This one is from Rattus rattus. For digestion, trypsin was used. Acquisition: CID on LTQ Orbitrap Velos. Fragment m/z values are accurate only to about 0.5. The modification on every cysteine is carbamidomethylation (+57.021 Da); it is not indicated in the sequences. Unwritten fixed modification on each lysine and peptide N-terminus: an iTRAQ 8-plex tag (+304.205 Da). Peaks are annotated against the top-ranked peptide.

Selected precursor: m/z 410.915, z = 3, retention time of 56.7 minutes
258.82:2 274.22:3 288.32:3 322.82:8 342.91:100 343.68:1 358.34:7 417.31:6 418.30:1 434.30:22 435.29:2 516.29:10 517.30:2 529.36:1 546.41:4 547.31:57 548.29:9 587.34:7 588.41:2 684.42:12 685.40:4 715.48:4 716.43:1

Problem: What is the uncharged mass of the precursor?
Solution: Taking the proton mass 1.00728 off the m/z and then multiplying by 3 gives 1229.723 Da.

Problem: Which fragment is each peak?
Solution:
288.32,y2 +LR
417.31,y3 +E
516.29,y4 +V
587.34,y5 +A
684.42,y6 +P
342.91,y6(2+)
434.30,b1 +E
547.31,b2 +L
274.22,b2(2+)
322.82,b3(2+) +P
715.48,b4 +A
358.34,b4(2+)
418.30,y3 13C
435.29,b1 13C
517.30,y4 13C
548.29,b2 13C
588.41,y5 13C
685.40,y6 13C
716.43,b4 13C

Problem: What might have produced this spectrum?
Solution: ELPAVELR
Probability correct: 99%

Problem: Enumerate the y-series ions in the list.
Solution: y2, y3, y4, y5 and y6.